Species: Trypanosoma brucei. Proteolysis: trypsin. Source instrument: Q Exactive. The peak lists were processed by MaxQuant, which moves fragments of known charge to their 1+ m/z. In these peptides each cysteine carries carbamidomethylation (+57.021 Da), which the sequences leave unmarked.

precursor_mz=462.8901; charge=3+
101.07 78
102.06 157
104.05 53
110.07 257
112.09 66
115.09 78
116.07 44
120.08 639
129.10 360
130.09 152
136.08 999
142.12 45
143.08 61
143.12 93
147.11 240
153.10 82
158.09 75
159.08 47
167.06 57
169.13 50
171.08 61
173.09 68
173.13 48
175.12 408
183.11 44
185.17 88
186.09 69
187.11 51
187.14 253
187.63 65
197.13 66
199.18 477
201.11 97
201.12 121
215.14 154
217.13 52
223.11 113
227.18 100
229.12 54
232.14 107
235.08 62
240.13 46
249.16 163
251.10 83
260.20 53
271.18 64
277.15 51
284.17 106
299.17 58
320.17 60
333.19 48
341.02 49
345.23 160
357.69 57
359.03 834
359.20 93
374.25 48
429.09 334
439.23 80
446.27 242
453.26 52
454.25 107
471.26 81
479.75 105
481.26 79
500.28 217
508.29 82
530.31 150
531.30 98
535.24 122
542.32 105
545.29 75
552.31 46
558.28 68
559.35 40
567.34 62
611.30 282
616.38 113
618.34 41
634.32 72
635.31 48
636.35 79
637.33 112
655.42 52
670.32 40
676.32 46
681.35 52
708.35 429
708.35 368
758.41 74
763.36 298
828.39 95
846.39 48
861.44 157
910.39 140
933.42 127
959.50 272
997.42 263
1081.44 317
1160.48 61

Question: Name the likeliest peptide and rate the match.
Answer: LLYSM[Oxidation]SMNFHK [0.99]

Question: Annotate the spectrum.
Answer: 147.11 y1; 284.17 y2; 545.29 y4; 676.32 y5; 763.36 y6; 910.39 y7; 997.42 y8; 1160.48 y9; 227.18 b2; 129.10 y1-H2O; 130.09 y1-NH3; 846.39 y7-CH4SO; 933.42 y8-CH4SO; 199.18 a2; 104.05 imm. M; 110.07 imm. H; 120.08 imm. F; 136.08 imm. Y

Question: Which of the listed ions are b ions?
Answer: b2.